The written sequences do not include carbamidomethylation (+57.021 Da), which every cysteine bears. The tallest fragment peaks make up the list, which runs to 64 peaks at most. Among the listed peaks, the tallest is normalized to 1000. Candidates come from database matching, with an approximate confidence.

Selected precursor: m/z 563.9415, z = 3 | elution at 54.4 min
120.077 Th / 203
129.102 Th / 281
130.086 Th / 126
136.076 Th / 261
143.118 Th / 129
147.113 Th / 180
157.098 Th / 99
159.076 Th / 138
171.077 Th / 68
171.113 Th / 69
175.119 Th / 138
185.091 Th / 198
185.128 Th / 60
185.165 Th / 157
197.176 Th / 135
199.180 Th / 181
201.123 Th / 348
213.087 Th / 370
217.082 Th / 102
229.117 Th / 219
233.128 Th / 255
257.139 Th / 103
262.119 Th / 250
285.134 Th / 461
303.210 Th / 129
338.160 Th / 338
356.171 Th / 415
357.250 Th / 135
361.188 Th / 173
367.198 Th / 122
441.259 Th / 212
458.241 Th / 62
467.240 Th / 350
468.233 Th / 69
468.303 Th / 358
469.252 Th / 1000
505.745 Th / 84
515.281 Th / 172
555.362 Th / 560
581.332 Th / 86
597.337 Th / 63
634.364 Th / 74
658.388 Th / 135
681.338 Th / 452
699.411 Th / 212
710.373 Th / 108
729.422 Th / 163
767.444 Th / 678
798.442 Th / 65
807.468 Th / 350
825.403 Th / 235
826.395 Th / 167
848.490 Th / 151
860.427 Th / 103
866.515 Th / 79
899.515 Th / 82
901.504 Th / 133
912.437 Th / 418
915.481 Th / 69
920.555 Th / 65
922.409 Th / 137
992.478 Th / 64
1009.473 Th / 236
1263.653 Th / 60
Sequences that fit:
- HFAIPDPSDEITGYK: 0.99
Monoisotopic mass: 1688.8046 Da; Precursor mass error: -1.1 ppm; Share of listed intensity explained: 38%; Cleavages seen: 10 of 14; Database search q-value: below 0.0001; Organism: Sordaria macrospora; Neutral mass: 1688.803 Da; Stretches of unproven order: H1-F2, P5-D6, I11-T12, G13-Y14
Matched peaks: 129.102 -> y1-18, 130.086 -> y1-17, 136.076 -> immonium Y, 147.113 -> y1, 257.139 -> a2, 285.134 -> b2, 338.160 -> b3-18, 356.171 -> b3, 367.198 -> y3, 441.259 -> a4, 469.252 -> b4, 581.332 -> y5, 681.338 -> b6, 710.373 -> y6, 825.403 -> y7, 912.437 -> y8, 1009.473 -> y9
Another precursor seems to contribute: NFVPDPIAVR, charge 2, m/z 564.31; its peaks: 175.119 -> y1, 262.119 -> b2, 361.188 -> b3, 458.241 -> b4, 555.362 -> y5, 767.444 -> y7, 866.515 -> y8

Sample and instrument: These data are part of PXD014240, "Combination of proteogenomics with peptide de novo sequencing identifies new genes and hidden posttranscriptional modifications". The sample comes from Sordaria macrospora. Experimental condition: strain: R19027 (wild type); genotype: wild type; genome: PRJNA391581; material: mycelium; time: 7 days; medium: BMM liquid medium; method: trypsin digestion, pH 8. The digesting enzyme was trypsin.